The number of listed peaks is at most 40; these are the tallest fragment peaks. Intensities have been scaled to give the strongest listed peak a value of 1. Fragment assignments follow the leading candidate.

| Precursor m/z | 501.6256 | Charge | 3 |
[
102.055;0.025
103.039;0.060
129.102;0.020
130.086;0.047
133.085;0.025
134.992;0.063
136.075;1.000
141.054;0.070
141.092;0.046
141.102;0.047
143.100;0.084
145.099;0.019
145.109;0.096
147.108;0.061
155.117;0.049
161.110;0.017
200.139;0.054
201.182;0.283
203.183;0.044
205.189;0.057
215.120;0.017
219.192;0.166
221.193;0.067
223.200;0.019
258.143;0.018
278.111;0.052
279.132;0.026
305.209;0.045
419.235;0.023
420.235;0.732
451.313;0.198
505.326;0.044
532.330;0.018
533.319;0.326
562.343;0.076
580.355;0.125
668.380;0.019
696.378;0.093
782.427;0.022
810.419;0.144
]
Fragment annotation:
m/z 451.313: y1
m/z 580.355: y2
m/z 420.235: b1
m/z 533.319: b2
m/z 696.378: b3
m/z 810.419: b4
m/z 562.343: y2-H2O
m/z 505.326: a2
m/z 668.380: a3
m/z 782.427: a4
m/z 278.111: internal YN
m/z 102.055: immonium E
m/z 136.075: immonium Y
m/z 305.209: whole tag
Best candidate: [iTRAQ8plex]-DIYNIEK[iTRAQ8plex]
Confidence: very strong
Other candidates: none close
Elemental formula: C54[13C]14H111N15[15N]2O20 | Monoisotopic mass: 1501.8602 Da | Intensity explained: 66% | Bond coverage: 6 of 6 | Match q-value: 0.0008

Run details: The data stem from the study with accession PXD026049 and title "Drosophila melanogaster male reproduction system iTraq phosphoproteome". Organism(s): Drosophila melanogaster. Sample conditions: material: male reproductive system (testis, accessory gland, ejaculatory duct, ejaculatory bulb); extract: TiO2 phosphopeptide enrichment; mixed conditions: Wolbachia wMel-infected and uninfected males, 3 replicates each. Enzyme used for proteolysis: trypsin. Instrument used: Q Exactive HF. Fragmentation used: HCD.